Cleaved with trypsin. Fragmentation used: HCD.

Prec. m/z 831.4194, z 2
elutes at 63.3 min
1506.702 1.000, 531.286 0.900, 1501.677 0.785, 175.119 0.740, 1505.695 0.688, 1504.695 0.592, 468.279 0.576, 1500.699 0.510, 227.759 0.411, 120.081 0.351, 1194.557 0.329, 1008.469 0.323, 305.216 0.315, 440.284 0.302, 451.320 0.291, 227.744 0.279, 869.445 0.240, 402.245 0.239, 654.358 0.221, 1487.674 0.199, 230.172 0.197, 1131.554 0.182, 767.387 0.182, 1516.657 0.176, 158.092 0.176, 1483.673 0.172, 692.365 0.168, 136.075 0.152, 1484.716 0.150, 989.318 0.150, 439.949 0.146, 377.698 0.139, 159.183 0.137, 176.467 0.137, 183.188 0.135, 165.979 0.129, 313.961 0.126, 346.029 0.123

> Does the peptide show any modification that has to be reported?
Yes, the peptide has a TMTpro tag on the N-terminus.

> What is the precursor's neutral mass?
1660.824 Da, i.e. (m/z − 1.00728) × 2.

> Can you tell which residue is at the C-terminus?
Arginine, written R.

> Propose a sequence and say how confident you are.
[TMTpro]-YWSQFDENIR
Conf.: 99%
Other contenders: -

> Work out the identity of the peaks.
m/z 531.286: y_4
m/z 175.119: y_1
m/z 468.279: b_1
m/z 120.081: imm(F)
m/z 1194.557: y_9
m/z 1008.469: y_8
m/z 305.216: cleaved tag
m/z 440.284: a_1
m/z 869.445: b_4
m/z 402.245: y_3
m/z 654.358: b_2
m/z 1131.554: b_6
m/z 158.092: y_1-NH3
m/z 136.075: imm(Y)

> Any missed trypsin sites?
None were missed.

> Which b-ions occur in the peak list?
b1, b2, b4 and b6.